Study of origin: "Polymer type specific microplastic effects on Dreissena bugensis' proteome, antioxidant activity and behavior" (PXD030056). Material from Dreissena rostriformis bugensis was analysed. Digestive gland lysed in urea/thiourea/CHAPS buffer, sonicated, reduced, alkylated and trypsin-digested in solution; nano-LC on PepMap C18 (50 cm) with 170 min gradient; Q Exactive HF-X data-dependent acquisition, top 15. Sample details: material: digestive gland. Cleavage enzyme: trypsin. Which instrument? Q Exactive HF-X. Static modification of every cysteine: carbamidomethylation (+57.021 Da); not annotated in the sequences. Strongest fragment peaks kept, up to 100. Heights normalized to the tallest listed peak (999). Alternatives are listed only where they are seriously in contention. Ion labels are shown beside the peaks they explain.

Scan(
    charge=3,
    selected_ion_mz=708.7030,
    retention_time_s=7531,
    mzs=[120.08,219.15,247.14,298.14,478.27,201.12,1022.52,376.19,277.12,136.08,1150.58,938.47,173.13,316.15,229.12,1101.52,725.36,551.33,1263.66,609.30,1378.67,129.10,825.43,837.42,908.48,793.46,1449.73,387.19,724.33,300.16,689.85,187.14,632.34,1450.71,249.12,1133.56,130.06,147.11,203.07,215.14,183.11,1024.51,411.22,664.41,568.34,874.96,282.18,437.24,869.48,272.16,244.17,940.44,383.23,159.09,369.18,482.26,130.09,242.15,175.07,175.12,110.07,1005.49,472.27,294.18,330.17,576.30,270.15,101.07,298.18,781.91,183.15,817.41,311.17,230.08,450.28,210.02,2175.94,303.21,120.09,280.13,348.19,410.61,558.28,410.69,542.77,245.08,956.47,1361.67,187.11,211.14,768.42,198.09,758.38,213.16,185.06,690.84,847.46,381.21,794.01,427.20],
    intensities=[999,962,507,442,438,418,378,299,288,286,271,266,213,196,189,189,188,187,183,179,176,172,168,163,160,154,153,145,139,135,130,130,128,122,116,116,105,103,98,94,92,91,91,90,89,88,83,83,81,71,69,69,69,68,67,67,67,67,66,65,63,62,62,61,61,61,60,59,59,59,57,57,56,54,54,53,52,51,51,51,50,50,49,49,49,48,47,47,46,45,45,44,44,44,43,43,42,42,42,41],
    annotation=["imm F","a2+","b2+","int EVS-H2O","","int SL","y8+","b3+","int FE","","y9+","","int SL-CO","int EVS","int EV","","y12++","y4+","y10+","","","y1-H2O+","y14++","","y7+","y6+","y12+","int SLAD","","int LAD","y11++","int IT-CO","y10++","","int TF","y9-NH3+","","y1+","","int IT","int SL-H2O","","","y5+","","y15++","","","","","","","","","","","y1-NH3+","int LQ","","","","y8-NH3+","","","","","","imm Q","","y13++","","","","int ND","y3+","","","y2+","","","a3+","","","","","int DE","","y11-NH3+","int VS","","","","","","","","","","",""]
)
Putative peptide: VFEVSLADLQNDEITFRK
How sure: high, 99%
Intensity explained: 64%
Backbone bonds with an ion: 16 of 17
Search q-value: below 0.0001
From protein: Small ribosomal subunit protein eS1 (DPMN_115966, A0A9D4KNV9)
Residues: 66-83
Order taken from the database: V1-F2